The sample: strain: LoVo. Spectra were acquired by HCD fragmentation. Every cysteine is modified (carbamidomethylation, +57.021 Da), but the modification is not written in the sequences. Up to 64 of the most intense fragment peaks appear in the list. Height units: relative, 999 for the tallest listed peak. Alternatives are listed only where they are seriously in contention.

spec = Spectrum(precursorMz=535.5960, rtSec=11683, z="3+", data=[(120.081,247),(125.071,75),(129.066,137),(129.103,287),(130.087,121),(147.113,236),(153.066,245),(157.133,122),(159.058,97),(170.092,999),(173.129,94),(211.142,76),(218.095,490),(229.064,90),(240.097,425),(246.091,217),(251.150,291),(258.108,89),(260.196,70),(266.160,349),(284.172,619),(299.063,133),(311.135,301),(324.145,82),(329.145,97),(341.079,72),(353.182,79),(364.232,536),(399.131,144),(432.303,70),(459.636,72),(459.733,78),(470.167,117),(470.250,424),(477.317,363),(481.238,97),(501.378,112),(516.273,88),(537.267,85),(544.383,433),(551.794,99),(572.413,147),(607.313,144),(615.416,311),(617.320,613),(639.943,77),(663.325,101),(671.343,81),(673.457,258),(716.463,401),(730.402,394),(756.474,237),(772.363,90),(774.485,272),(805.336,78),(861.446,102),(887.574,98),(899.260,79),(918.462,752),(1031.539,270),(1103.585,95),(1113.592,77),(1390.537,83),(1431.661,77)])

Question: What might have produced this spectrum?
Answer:
- NMEQALGMLFWHK 99%

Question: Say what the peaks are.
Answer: 120.081 Imm-F, 129.103 y_1-H2O, 130.087 y_1-NH3, 147.113 y_1, 218.095 a_2, 229.064 b_2-NH3, 246.091 b_2, 266.160 y_2-H2O, 284.172 y_2, 311.135 EQA-H2O internal, 329.145 EQA internal, 459.733 y_7^2+, 470.250 y_3, 516.273 y_8^2+, 551.794 y_9^2+, 607.313 y_10-NH3^2+, 617.320 y_4, 671.343 y_11-H2O^2+, 730.402 y_5, 861.446 y_6, 918.462 y_7, 1031.539 y_8

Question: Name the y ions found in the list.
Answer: y1, y2, y3, y4, y5, y6, y7, y8 and y9.

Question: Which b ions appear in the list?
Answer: b2.

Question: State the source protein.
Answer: REST corepressor 1 (RCOR1, Q9UKL0), residues 163 to 175.